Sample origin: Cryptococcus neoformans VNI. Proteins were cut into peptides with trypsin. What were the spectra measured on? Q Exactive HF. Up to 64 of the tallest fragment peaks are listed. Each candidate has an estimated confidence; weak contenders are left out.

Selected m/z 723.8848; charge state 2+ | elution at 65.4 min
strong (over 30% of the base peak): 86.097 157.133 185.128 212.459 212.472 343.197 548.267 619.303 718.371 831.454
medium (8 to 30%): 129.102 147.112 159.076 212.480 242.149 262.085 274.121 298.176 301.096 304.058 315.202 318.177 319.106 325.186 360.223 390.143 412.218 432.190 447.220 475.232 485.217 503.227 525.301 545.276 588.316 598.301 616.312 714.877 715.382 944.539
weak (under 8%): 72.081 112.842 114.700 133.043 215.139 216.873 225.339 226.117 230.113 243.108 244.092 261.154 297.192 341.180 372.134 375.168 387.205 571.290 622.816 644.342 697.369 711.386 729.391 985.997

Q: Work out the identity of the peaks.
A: y1 at 147.112; y2 at 261.154; y3 at 318.177; y4 at 447.220; y5 at 548.267; y6 at 619.303; y7 at 718.371; y8 at 831.454; y9 at 944.539; b2 at 185.128; b3 at 242.149; b4 at 343.197; b5 at 503.227; b6 at 616.312; b7 at 729.391; y1-H2O at 129.102; y12-H2O 2+ at 622.816; b4-H2O at 325.186; b5-H2O at 485.217; b6-H2O at 598.301; b7-H2O at 711.386; a2 at 157.133; a4 at 315.202; a5 at 475.232; a6 at 588.316; parent-H2O 2+ at 714.877; internal GT at 159.076; internal AGT at 230.113; internal TC(+57.02) at 262.085; internal C(+57.02)I at 274.121; internal GTC(+57.02)-H2O at 301.096; internal GTC(+57.02) at 319.106; internal TC(+57.02)I at 375.168; internal C(+57.02)II at 387.205; internal AGTC(+57.02) at 390.143; internal GTC(+57.02)I at 432.190; immonium V at 72.081; immonium L/I at 86.097; immonium C(cam) at 133.043; parent-H2O 2+ isotope at 715.382

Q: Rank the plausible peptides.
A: LAGTC(+57.02)IIVATEGNK
Match confidence: 99%

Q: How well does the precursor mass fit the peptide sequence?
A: m/z (calc) = 723.8847; error = +0.2 ppm.

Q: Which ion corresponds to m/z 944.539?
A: mz=944.539; ion=y9; description=the last 9 residues (IIVATEGNK), charge 1+